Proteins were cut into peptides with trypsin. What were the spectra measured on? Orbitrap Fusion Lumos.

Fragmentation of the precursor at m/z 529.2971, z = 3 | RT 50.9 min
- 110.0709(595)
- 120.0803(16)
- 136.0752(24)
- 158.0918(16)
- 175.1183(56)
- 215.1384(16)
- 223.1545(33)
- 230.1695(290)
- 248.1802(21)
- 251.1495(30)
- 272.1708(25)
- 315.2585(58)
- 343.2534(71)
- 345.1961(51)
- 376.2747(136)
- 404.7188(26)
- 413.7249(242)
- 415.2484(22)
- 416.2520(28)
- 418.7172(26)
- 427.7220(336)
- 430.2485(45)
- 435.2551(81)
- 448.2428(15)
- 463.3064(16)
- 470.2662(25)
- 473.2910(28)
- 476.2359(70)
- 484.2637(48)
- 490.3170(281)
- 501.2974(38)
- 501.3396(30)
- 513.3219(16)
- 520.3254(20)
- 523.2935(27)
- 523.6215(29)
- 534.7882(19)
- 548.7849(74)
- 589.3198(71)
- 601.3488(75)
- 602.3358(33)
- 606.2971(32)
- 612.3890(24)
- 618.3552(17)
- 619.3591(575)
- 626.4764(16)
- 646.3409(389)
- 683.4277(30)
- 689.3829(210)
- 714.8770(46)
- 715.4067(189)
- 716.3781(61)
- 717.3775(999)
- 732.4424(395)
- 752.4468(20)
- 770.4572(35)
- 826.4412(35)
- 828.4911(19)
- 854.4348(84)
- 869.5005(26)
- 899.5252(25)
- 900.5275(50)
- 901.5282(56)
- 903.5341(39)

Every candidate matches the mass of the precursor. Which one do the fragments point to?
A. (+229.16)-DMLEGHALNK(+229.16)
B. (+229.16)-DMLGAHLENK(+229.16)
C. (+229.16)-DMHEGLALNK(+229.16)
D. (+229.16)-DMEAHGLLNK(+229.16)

Pick B, (+229.16)-DMLGAHLENK(+229.16). Matched fragment ions of the b and y series: 6 for A, 15 for B, 5 for C and 5 for D.

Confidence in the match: 0.99
Matched peaks:
717.3775: b5
110.0709: immonium H
619.3591: y3
732.4424: y4
646.3409: b4
427.7220: b6(2+)
230.1695: tag ion
490.3170: y2
689.3829: a5
376.2747: y1
854.4348: b6
435.2551: y5(2+)
601.3488: y3-H2O
548.7849: b8(2+)
589.3198: b3
476.2359: b2
345.1961: b1
484.2637: b7(2+)
826.4412: a6
602.3358: y3-NH3
223.1545: internal HL-CO
251.1495: internal HL
523.6215: precursor-NH3(3+)
473.2910: y2-NH3
523.2935: precursor-H2O(3+)
418.7172: b6-H2O(2+)
869.5005: y5
448.2428: a2